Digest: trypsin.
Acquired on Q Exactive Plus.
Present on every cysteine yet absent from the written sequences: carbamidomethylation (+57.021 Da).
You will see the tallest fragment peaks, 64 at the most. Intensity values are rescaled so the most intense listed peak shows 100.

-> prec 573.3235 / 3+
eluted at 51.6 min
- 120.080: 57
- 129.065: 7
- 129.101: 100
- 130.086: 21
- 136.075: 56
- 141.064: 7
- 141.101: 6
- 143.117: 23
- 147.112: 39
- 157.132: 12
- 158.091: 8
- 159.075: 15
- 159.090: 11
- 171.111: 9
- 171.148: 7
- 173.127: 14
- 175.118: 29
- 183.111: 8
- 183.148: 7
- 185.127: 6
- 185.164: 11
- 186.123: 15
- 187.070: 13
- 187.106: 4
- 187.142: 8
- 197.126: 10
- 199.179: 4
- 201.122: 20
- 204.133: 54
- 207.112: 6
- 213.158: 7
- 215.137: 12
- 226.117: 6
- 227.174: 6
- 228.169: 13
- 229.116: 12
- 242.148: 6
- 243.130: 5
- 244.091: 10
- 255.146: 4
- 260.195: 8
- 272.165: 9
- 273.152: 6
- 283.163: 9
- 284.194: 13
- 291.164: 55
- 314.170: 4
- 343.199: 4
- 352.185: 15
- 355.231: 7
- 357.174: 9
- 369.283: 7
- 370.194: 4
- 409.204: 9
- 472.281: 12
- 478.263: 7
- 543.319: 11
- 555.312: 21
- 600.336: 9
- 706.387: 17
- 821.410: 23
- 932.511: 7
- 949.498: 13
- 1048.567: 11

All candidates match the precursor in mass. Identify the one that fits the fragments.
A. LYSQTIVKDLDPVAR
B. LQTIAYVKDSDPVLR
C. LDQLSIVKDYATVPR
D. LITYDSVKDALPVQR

Select C (LDQLSIVKDYATVPR). Matched b and y ions: 3 for A, 3 for B, 11 for C and 2 for D.

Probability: 99%
Fragment matches: imm Y 136.075; y(1) 175.118; y(7) 821.410; a(2) 201.122; y(6) 706.387; y(3)++ 186.123; y(8) 949.498; y(4) 472.281; b(2) 229.116; y(5) 543.319; y(9) 1048.567; y(5)++ 272.165; b(3) 357.174; y(1)-NH3 158.091; y(2)-NH3 255.146